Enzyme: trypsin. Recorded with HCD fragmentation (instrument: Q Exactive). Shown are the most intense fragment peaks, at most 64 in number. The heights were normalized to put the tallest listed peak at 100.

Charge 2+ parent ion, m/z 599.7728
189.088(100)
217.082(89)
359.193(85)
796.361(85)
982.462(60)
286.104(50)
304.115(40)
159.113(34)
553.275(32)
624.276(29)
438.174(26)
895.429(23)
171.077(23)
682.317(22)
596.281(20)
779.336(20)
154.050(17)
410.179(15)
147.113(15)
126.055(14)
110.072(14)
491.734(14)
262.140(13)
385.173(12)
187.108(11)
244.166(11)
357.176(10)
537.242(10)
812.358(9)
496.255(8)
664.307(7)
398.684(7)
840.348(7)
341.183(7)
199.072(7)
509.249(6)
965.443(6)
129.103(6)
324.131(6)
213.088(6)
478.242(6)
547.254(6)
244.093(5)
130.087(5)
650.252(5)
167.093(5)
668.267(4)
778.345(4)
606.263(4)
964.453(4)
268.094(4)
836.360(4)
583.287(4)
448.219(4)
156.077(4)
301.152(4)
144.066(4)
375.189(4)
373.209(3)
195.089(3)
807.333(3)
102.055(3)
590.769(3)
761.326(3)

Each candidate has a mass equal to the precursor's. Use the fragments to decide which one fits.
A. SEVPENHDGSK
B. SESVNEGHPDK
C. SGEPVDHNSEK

It is B, SESVNEGHPDK. Matching the b and y ions to the spectrum gives 4 for A, 15 for B and 2 for C.

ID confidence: 99%
Ions assigned: 147.11 -> y(1); 262.14 -> y(2); 359.19 -> y(3); 496.26 -> y(4); 553.28 -> y(5); 682.32 -> y(6); 796.36 -> y(7); 398.68 -> y(7)^2; 895.43 -> y(8); 448.22 -> y(8)^2; 982.46 -> y(9); 491.73 -> y(9)^2; 217.08 -> b(2); 304.12 -> b(3); 840.35 -> b(8); 129.10 -> y(1)-18; 130.09 -> y(1)-17; 341.18 -> y(3)-18; 478.24 -> y(4)-18; 664.31 -> y(6)-18; 778.35 -> y(7)-18; 779.34 -> y(7)-17; 964.45 -> y(9)-18; 965.44 -> y(9)-17; 547.25 -> y(10)-18^2; 199.07 -> b(2)-18; 286.10 -> b(3)-18; 385.17 -> b(4)-18; 189.09 -> a(2); 812.36 -> a(8); 590.77 -> precursor-18^2; 159.11 -> SV-28 internal; 167.09 -> GH-28 internal; 187.11 -> SV internal; 195.09 -> GH internal; 213.09 -> PD internal; 244.09 -> NE internal; 301.15 -> SVN internal; 324.13 -> EGH internal; 438.17 -> NEGH internal; 102.06 -> imm E; 110.07 -> imm H